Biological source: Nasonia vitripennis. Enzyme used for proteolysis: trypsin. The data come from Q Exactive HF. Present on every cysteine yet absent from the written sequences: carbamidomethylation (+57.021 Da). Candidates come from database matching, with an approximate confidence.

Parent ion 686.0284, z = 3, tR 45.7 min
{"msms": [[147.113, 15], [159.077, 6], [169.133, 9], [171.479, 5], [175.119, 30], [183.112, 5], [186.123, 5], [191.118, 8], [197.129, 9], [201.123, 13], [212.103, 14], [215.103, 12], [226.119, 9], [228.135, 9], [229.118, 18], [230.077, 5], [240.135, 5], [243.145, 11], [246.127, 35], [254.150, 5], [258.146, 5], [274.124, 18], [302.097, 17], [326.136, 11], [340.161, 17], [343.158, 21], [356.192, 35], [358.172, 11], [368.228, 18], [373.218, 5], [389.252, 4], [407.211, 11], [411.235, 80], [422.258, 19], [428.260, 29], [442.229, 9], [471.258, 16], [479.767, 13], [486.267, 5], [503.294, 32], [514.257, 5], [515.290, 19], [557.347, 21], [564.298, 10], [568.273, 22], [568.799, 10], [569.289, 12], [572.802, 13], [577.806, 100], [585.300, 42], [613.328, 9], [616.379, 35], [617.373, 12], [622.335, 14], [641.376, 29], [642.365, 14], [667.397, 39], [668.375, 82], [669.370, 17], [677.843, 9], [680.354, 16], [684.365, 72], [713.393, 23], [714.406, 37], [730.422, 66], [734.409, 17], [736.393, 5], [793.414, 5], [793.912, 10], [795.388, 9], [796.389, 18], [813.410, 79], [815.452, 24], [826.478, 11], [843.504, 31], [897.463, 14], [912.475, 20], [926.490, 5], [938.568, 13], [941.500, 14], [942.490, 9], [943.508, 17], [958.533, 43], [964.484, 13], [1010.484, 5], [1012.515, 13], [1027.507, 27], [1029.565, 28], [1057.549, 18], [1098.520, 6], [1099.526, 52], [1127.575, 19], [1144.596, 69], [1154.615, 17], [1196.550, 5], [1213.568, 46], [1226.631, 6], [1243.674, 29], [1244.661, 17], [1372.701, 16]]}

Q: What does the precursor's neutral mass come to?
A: That works out to 2055.063 Da: (m/z − 1.00728) × 3.

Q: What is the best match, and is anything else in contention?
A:
1. KNDINVEVDADLNLNNKK (prob. 0.99)

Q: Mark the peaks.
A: y(1) = 147.11; y(3) = 389.25; y(4) = 503.29; y(5) = 616.38; y(6) = 730.42; y(7) = 843.50; y(7)²⁺ = 422.26; y(8) = 958.53; y(8)²⁺ = 479.77; y(9) = 1029.57; y(9)²⁺ = 515.29; y(10) = 1144.60; y(10)²⁺ = 572.80; y(11) = 1243.67; y(11)²⁺ = 622.34; y(12) = 1372.70; y(13)²⁺ = 736.39; y(14)²⁺ = 793.41; y(17)²⁺ = 964.48; b(2) = 243.15; b(3) = 358.17; b(4) = 471.26; b(5) = 585.30; b(6) = 684.37; b(7) = 813.41; b(7)²⁺ = 407.21; b(8) = 912.48; b(9) = 1027.51; b(9)²⁺ = 514.26; b(11) = 1213.57; y(4)-NH3 = 486.27; y(6)-NH3 = 713.39; y(7)-NH3 = 826.48; y(8)-NH3 = 941.50; y(10)-NH3 = 1127.58; y(11)-NH3 = 1226.63; y(11)-H2O²⁺ = 613.33; b(2)-NH3 = 226.12; b(3)-H2O = 340.16; b(5)-NH3 = 568.27; b(7)-NH3 = 796.39; b(9)-NH3 = 1010.48; b(11)-NH3 = 1196.55; parent-NH3³⁺ = 680.35; int(DI-CO) = 201.12; int(VD) = 215.10; int(IN) = 228.14; int(DI) = 229.12; int(ND) = 230.08; int(DAD) = 302.10; int(DINV) = 442.23
Probable co-eluting peptide: FAPNQTPELVEK, charge 2, m/z 686.86; its peaks: y(6) = 714.41; y(7) = 815.45; y(8) = 943.51; y(9) = 1057.55